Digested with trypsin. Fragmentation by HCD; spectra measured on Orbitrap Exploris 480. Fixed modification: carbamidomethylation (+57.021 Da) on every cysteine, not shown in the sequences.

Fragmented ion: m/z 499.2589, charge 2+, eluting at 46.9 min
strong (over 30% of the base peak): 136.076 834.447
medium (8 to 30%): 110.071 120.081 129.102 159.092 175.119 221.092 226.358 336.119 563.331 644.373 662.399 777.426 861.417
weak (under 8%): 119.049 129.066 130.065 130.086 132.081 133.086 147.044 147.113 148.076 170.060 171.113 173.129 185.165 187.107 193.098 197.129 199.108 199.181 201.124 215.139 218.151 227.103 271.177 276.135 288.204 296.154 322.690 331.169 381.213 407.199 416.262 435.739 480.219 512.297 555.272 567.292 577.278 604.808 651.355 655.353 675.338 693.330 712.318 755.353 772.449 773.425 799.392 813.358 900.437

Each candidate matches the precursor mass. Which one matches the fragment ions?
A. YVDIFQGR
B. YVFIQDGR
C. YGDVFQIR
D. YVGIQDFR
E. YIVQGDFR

Candidate C, YGDVFQIR. Matched b and y ions by option: 2 for A, 3 for B, 9 for C, 2 for D and 2 for E.

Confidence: 99%
Identified fragments: [(120.08, "F immonium"), (136.08, "Y immonium"), (175.12, "y1+"), (193.10, "a2+"), (221.09, "b2+"), (271.18, "y2-NH3+"), (276.14, "internal-FQ"), (288.20, "y2+"), (336.12, "b3+"), (416.26, "y3+"), (563.33, "y4+"), (662.40, "y5+"), (777.43, "y6+"), (834.45, "y7+")]